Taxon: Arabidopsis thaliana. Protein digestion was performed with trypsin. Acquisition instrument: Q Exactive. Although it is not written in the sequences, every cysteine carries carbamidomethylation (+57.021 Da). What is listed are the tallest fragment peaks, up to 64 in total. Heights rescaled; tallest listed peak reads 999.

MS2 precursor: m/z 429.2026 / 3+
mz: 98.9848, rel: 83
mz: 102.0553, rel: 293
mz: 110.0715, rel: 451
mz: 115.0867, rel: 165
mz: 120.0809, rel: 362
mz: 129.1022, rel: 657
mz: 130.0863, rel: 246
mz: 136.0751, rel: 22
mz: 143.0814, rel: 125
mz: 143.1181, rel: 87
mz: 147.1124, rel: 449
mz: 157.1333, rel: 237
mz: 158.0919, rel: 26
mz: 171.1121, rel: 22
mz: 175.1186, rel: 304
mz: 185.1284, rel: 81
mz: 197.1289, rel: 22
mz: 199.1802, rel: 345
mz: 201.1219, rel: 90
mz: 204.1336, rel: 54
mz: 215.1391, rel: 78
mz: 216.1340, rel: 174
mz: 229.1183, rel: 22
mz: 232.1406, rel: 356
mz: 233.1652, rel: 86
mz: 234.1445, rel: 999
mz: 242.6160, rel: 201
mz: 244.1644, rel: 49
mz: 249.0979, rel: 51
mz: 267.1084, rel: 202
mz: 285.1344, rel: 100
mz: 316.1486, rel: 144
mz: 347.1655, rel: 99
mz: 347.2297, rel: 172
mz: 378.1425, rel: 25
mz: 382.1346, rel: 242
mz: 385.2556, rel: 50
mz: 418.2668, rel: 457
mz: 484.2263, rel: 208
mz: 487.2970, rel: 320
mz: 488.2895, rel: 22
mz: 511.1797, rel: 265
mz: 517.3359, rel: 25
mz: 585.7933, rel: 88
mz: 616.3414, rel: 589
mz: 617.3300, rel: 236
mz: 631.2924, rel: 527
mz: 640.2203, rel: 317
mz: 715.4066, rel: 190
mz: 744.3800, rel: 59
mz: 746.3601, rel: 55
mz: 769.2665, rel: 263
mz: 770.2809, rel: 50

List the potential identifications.
DEHEEEVAISK
How sure: secure

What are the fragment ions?
234.1445  y(2)
129.1022  y(1)-H2O
418.2668  y(4)
110.0715  immonium H
147.1124  y(1)
640.2203  b(5)
102.0553  immonium E
511.1797  b(4)
769.2665  b(6)
130.0863  y(1)-NH3
382.1346  b(3)
216.1340  y(2)-H2O
347.2297  y(3)
201.1219  y(4)-NH3^2
585.7933  y(10)^2
517.3359  y(5)

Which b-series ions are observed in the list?
b3, b4, b5 and b6.

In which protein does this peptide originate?
Appr-1-p processing enzyme family protein (At1g69340, Q94JV1), residues 257 to 267; it is shared, with other genes numbering 2.

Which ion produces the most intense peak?
The m/z 234.1445 peak is y(2), meaning the last 2 residues (SK), charge 1+.